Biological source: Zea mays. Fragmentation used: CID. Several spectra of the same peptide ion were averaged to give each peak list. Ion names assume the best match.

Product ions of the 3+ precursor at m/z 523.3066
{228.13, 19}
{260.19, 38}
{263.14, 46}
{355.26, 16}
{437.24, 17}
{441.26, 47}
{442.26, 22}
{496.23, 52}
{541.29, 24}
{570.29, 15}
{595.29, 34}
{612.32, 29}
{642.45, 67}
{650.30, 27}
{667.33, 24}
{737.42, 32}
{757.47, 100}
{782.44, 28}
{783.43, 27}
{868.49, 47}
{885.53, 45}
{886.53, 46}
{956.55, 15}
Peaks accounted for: y2 (260.19) | y6 (642.45) | y7 (757.47) | y8 (885.53) | y9 (956.55) | b2 (228.13) | b5 (541.29) | b6 (612.32) | y3-H2O (355.26) | y8-NH3 (868.49) | b6-NH3 (595.29) | y8 isotope (886.53)
Assignment: NLALEAAQDGIVLLK, 0.99
PTMs: none
Calculated mass: 1566.8981 Da
Share of listed intensity explained: 59%
Bond coverage: 7 of 14
Residues whose order the peaks leave open: N1-L2, A3-E5, G10-L13, L14-K15